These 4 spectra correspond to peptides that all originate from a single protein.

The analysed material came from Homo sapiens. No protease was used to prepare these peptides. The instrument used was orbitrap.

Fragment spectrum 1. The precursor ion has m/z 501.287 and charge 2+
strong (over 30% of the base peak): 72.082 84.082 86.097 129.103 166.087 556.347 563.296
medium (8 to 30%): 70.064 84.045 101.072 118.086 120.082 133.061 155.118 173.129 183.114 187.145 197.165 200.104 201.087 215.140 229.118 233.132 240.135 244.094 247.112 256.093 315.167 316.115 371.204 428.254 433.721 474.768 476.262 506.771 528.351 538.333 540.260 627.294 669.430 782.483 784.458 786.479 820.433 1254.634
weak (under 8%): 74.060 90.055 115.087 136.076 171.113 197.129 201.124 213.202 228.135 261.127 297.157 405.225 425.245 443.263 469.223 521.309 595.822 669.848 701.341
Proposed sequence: KLNSIIDQA (99%)
What each peak is:
y1 90.055
b4 443.263
b5 556.347
b6 669.430
b7 784.458
y2-H2O 200.104
y2-NH3 201.087
y3-NH3 316.115
b5-H2O 538.333
a5 528.351
internal LNS-H2O 297.157
internal LNS 315.167
internal LNSI 428.254
immonium Q-NH3 84.045
immonium K-NH3 84.082
immonium L/I 86.097
immonium Q 101.072

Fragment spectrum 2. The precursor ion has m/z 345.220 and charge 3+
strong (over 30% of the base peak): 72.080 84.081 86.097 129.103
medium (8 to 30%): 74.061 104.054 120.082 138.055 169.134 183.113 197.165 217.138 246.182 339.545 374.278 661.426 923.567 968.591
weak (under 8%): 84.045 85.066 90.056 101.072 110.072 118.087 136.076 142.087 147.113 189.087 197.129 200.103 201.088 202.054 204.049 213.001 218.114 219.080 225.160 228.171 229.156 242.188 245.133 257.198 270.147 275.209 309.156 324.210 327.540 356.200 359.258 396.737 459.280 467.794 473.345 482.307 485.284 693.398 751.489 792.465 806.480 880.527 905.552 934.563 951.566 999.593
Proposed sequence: KIMSTVKKV (99%)
What each peak is:
y1 118.087
y2 246.182
y3 374.278
y4 473.345
y6 661.426
y7 792.465
y7++ 396.737
y8 905.552
b2 242.188
y2-H2O 228.171
y2-NH3 229.156
b2-NH3 225.160
b3-NH3 356.200
prec-NH3+++ 339.545
immonium V 72.080
immonium T 74.061
immonium K-NH3 84.081
immonium L/I 86.097
immonium M 104.054

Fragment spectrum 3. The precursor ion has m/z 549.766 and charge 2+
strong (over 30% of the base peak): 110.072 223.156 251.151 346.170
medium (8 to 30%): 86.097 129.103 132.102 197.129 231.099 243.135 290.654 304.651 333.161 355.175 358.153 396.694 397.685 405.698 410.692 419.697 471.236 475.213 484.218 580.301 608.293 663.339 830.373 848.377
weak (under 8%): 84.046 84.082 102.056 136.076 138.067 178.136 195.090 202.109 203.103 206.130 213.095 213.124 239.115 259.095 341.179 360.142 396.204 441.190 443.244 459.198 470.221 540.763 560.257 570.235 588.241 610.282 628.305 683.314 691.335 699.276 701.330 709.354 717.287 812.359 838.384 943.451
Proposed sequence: HLYGHTEEI (99%)
What each peak is:
y1 132.102
y7 848.377
b2 251.151
b4 471.236
b5 608.293
b5++ 304.651
b6++ 355.175
b7 838.384
b7++ 419.697
b8++ 484.218
y2-H2O 243.135
y5-H2O 610.282
y7-H2O 830.373
y8-H2O 943.451
b3-H2O 396.204
b6-H2O 691.335
b6-H2O++ 346.170
b7-H2O++ 410.692
b8-H2O++ 475.213
a2 223.156
a4 443.244
a5 580.301
prec-H2O++ 540.763
internal GH 195.090
internal TE-CO 203.103
internal TE 231.099
internal HT 239.115
internal EE 259.095
internal YGH 358.153
internal TEE 360.142
internal YGHT 459.198
immonium E-H2O 84.046
immonium L/I 86.097
immonium E 102.056
immonium H 110.072
immonium Y 136.076

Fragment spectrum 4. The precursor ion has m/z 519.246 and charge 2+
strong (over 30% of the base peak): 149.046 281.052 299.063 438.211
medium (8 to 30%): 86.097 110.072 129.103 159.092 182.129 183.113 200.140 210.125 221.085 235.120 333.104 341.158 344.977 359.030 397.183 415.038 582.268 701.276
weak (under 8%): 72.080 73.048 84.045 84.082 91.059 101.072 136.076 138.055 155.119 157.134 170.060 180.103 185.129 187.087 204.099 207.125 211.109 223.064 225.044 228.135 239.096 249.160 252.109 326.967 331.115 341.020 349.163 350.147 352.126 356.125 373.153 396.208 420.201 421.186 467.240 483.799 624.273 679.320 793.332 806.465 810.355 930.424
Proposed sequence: QVWADPHNA (99%)
What each peak is:
y2 204.099
y3 341.158
y4 438.211
y6 624.273
y7 810.355
b2 228.135
y4-H2O 420.201
y4-NH3 421.186
y7-NH3 793.332
b2-H2O 210.125
b2-NH3 211.109
b3-H2O 396.208
b4-H2O 467.240
b5-H2O 582.268
b6-H2O 679.320
b8-H2O 930.424
a1 101.072
a2 200.140
internal PHN 349.163
internal DPH 350.147
internal WAD 373.153
immonium V 72.080
immonium Q-NH3 84.045
immonium H 110.072
immonium W 159.092

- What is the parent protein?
  Lysosomal-trafficking regulator (LYST, Q99698).